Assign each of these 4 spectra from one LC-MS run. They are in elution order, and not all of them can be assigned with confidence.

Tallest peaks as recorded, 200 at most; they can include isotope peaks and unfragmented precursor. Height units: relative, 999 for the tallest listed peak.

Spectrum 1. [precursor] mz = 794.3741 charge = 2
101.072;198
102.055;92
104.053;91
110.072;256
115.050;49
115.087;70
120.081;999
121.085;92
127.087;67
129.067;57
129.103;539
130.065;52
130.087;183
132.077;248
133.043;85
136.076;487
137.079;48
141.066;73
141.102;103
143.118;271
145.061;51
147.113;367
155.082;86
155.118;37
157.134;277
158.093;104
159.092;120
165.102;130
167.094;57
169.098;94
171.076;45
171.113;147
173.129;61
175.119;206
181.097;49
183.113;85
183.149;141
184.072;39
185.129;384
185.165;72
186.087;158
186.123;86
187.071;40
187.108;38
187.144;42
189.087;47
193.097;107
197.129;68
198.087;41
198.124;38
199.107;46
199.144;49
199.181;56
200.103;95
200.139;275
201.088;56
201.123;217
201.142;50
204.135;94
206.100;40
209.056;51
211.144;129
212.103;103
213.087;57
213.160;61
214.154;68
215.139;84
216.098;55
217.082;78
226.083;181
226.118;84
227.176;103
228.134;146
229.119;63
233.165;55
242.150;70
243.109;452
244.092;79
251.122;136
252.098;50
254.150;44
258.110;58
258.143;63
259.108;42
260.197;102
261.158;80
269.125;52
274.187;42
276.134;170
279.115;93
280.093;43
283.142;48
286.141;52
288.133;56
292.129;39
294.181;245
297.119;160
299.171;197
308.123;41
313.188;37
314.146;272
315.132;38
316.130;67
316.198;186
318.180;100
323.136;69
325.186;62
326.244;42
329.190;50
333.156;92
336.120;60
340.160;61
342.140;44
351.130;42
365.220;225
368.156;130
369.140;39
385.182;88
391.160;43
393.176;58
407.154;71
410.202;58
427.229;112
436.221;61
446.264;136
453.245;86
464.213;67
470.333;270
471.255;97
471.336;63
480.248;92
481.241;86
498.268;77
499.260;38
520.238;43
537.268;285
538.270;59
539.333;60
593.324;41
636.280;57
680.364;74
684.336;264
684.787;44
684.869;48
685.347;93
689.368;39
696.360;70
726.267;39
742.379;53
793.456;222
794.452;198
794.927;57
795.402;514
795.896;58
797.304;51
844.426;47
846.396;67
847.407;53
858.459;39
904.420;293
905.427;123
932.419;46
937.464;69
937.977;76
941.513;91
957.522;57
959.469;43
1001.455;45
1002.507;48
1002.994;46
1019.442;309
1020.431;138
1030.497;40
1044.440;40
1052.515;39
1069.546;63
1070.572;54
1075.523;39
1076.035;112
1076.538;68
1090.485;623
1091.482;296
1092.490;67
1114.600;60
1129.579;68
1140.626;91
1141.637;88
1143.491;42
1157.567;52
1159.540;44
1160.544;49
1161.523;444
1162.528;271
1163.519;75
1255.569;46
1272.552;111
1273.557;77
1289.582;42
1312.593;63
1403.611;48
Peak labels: imm Q = 101.072, imm F = 120.081, imm F isotope = 121.085, y1-H2O = 129.103, y1-NH3 = 130.087, imm Y = 136.076, imm Y isotope = 137.079, y1 = 147.113, a2 = 157.134, b2 = 185.129, internal GDA = 244.092, y2 = 294.181, b3 = 299.171, internal ANQ = 314.146, internal AAD[Carbamidomethyl] = 315.132, y3 = 365.220, internal ANQA = 385.182, internal FGDA = 391.160, internal AD[Carbamidomethyl]Y = 407.154, b4-NH3 = 410.202, b4 = 427.229, y4 = 480.248, b5-NH3 = 481.241, b5 = 498.268, y5-NH3 = 520.238, y5 = 537.268, y5 isotope = 538.270, y6 = 684.336, b8 = 904.420, b8 isotope = 905.427, y8 = 1019.442, y9 = 1090.485, y9 isotope = 1091.482, y9 2nd isotope = 1092.490, y10 = 1161.523, y10 isotope = 1162.528, y11-NH3 = 1272.552, y11-NH3 isotope = 1273.557, y11 = 1289.582
Sequence: LANQAAD[Carbamidomethyl]YFGDAFK, low, 40%; or something unlisted, low, 60%

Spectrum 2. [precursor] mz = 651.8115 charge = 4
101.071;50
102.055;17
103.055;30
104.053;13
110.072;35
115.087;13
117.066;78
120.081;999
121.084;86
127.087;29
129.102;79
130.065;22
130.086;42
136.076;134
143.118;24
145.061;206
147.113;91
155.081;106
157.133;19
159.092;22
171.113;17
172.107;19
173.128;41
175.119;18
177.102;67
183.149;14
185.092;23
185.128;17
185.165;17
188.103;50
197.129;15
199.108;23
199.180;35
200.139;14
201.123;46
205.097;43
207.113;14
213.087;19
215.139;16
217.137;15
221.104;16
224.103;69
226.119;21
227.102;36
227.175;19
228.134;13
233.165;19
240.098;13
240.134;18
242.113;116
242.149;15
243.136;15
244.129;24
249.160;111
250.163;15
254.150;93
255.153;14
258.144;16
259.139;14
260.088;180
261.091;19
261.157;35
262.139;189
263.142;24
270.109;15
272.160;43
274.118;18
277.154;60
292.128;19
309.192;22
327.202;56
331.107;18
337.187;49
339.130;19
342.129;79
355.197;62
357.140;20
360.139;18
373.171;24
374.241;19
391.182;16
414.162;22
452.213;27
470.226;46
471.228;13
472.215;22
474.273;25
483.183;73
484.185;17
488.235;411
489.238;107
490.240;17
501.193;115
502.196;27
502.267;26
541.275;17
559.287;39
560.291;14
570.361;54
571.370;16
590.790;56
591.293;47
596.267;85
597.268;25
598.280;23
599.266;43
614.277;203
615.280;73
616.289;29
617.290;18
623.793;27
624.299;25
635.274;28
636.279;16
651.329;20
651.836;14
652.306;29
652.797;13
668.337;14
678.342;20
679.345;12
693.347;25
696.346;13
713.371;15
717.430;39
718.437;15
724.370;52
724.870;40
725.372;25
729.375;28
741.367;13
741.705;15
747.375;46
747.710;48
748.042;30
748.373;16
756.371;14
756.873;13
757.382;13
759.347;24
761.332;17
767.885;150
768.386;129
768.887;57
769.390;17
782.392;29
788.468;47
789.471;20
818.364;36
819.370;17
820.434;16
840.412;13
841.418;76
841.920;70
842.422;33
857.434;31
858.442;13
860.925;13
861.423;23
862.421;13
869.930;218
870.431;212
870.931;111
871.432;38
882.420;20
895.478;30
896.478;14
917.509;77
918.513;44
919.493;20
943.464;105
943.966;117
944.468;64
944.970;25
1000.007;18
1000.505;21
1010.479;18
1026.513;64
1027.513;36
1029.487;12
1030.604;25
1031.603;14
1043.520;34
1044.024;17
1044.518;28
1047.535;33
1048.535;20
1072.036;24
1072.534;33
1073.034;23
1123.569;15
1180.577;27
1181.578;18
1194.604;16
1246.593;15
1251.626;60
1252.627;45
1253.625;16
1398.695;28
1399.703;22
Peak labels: -
Sequence: no reliable match

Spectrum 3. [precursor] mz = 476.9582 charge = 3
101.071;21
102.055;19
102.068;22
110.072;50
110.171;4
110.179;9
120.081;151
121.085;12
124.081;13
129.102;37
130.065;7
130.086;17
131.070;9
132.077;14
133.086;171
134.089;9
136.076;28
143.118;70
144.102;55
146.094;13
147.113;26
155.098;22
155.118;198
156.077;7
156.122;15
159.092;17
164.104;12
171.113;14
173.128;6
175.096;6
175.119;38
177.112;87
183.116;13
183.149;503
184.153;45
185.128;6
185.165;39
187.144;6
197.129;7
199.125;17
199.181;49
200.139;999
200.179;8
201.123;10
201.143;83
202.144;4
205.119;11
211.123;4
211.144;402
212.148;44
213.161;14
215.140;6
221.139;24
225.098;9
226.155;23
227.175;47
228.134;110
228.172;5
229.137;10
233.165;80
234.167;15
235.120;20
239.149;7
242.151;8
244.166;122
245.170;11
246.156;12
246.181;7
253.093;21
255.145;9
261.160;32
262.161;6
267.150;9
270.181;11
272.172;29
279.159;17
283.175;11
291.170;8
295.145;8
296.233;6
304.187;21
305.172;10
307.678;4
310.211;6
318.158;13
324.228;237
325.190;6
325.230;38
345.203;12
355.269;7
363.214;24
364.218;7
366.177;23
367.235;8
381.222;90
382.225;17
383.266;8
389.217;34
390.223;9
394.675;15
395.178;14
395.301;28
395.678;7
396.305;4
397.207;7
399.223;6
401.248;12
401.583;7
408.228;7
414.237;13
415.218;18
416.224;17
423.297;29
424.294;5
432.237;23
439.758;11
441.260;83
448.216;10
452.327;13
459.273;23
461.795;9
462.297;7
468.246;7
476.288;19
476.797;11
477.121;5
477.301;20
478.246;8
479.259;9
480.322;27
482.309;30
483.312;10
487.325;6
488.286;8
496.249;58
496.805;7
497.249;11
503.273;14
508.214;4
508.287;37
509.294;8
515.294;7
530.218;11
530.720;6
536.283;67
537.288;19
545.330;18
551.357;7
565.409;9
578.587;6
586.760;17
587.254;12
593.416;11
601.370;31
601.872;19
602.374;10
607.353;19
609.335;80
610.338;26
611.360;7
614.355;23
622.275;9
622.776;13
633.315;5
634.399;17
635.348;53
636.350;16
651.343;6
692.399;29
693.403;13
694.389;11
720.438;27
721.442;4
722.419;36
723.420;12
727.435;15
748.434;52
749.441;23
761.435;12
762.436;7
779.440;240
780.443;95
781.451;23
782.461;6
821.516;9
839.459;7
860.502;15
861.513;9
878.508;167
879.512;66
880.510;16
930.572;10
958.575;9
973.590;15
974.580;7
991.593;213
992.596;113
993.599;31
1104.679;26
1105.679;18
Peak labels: imm H = 110.072, y1-H2O = 129.102, y1-NH3 = 130.086, y1 = 147.113, a2 = 200.139, a2 isotope = 201.143, a2 2nd isotope = 202.144, y2-H2O = 226.155, b2 = 228.134, b2 isotope = 229.137, y2 = 244.166, y2 isotope = 245.170, internal LVG = 270.181, y5++ = 305.172, internal IPI = 324.228, b3 = 325.190, internal IPI isotope = 325.230, y3-H2O = 363.214, y3-H2O isotope = 364.218, internal LDH = 366.177, y3 = 381.222, y3 isotope = 382.225, internal ILVG = 383.266, internal GLLD = 399.223, y11+++ = 401.248, y11+++ isotope = 401.583, internal PILV = 423.297, y8++ = 439.758, internal LLDH = 479.259, y4 = 496.249, y4 isotope = 497.249, b5 = 551.357, y11++ = 601.370, y11++ isotope = 601.872, y11++ 2nd isotope = 602.374, y5 = 609.335, y5 isotope = 610.338, y6 = 722.419, y6 isotope = 723.420, y7-H2O = 761.435, y7-H2O isotope = 762.436, y7 = 779.440, y7 isotope = 780.443, y7 2nd isotope = 781.451, y7 3rd isotope = 782.461, y8-H2O = 860.502, y8-H2O isotope = 861.513, y8 = 878.508, y8 isotope = 879.512, y8 2nd isotope = 880.510, y9-H2O = 973.590, y9 = 991.593, y9 isotope = 992.596, y9 2nd isotope = 993.599, y10 = 1104.679, y10 isotope = 1105.679
Sequence: [Carbamidomethyl]-GIPILVGLLDHPK, moderate, 70%; or something unlisted, very low, 30%

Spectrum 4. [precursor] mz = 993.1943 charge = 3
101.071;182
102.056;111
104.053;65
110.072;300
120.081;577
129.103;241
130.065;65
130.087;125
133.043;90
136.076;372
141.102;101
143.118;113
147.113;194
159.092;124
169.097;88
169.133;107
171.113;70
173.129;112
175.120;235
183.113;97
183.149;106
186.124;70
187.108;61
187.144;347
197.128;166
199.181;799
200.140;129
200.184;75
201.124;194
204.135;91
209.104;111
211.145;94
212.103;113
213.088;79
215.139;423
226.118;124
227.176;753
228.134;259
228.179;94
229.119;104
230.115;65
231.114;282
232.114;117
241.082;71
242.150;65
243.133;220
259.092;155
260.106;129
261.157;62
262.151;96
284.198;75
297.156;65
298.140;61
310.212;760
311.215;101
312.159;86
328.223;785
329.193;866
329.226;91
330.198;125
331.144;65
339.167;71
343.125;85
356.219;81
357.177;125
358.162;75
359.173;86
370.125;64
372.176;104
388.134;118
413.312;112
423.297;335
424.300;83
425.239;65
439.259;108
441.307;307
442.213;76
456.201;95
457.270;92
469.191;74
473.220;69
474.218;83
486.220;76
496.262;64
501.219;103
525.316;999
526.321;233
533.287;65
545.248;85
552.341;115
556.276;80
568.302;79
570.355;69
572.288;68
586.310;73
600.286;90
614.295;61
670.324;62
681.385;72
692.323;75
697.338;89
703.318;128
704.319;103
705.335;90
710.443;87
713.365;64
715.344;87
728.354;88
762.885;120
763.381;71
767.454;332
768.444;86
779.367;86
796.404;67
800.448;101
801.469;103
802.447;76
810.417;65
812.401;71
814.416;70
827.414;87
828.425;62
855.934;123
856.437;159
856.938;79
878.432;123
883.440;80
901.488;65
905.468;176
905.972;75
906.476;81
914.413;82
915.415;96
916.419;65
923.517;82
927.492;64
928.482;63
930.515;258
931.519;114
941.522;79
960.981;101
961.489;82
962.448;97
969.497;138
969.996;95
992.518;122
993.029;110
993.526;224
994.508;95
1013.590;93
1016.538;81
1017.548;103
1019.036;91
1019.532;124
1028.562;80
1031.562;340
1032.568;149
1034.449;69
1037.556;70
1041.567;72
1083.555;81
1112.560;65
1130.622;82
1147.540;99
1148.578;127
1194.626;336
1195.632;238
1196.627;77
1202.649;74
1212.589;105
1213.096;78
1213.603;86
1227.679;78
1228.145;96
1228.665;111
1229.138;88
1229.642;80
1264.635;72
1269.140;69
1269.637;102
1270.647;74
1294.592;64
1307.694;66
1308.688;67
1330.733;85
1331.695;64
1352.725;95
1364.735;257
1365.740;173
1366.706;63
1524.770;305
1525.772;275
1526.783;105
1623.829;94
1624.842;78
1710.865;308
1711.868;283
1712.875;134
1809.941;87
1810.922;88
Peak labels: imm Q = 101.071, imm E = 102.056, imm C(cam) = 133.043, imm Y = 136.076, internal GL-CO = 143.118, internal VS-H2O = 169.097, internal PV-CO = 169.133, internal GL = 171.113, y1 = 175.120, internal VS = 187.108, internal IT-CO = 187.144, internal PV = 197.128, a2 = 199.181, internal VQ-CO = 200.140, a2 isotope = 200.184, internal EV-CO = 201.124, internal IT = 215.139, b2 = 227.176, internal VQ = 228.134, b2 isotope = 228.179, internal EV = 229.119, internal VC[Carbamidomethyl]-CO = 232.114, internal EE-H2O = 241.082, internal LE = 243.133, internal EE = 259.092, internal VC[Carbamidomethyl] = 260.106, b3-H2O = 310.212, b3-H2O isotope = 311.215, b3 = 328.223, y3 = 329.193, b3 isotope = 329.226, y3 isotope = 330.198, internal C[Carbamidomethyl]GL = 331.144, internal EVQ-H2O = 339.167, internal ILE = 356.219, internal EVQ = 357.177, internal EEV = 358.162, internal EEE-H2O = 370.125, internal LEE = 372.176, internal EEE = 388.134, a4 = 413.312, b4-H2O = 423.297, b4-H2O isotope = 424.300, b4 = 441.307, internal EEVQ = 486.220, internal LEEE = 501.219, y5 = 525.316, y5 isotope = 526.321, y13++ = 762.885, y13++ isotope = 763.381, y7 = 767.454, y15++ = 855.934, y15++ isotope = 856.437, y15++ 2nd isotope = 856.938, y16++ = 905.468, y16++ isotope = 905.972, y16++ 2nd isotope = 906.476, b8-H2O = 923.517, y8 = 930.515, y8 isotope = 931.519, b8 = 941.522, y17-NH3++ = 960.981, y17-NH3++ isotope = 961.489, y17++ = 969.497, y17++ isotope = 969.996, y18++ = 1019.036, y18++ isotope = 1019.532, y9 = 1031.562, y9 isotope = 1032.568, y19++ = 1083.555, y10 = 1194.626, y10 isotope = 1195.632, y10 2nd isotope = 1196.627, y21++ = 1212.589, y21++ isotope = 1213.096, y21++ 2nd isotope = 1213.603, y22++ = 1269.140, y22++ isotope = 1269.637, y12 = 1364.735, y12 isotope = 1365.740, y13 = 1524.770, y13 isotope = 1525.772, y13 2nd isotope = 1526.783, y14 = 1623.829, y14 isotope = 1624.842, y15 = 1710.865, y15 isotope = 1711.868, y15 2nd isotope = 1712.875, y16 = 1809.941
Sequence: IITILEEEVQVSVC[Carbamidomethyl]GLYTYGK[Carbamidomethyl]PVPGR, moderate, 75%; or something unlisted, very low, 25%

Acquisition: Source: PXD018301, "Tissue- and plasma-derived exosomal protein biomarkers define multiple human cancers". The study's record names Homo sapiens and Mus musculus. The study profiles the proteome of exosomes and exomeres from cancer cell lines, tissue explants, plasma and other bodily fluids to find pan-exosome markers and cancer-specific exosomal protein biomarkers. Exosomes from conditioned media were isolated by sequential centrifugation and 100,000 xg ultracentrifugation; proteins were reduced, alkylated, and digested with LysC/trypsin, desalted on C18, and analysed by nano-LC-MS/MS on Q Exactive instruments. Sample details: strain: 4T1 (breast cancer cell line); material: exosomes from cell culture supernatant; extract: sequential ultracentrifugation, tryptic digest. Protein digestion was performed with trypsin. Fragmentation was done with HCD.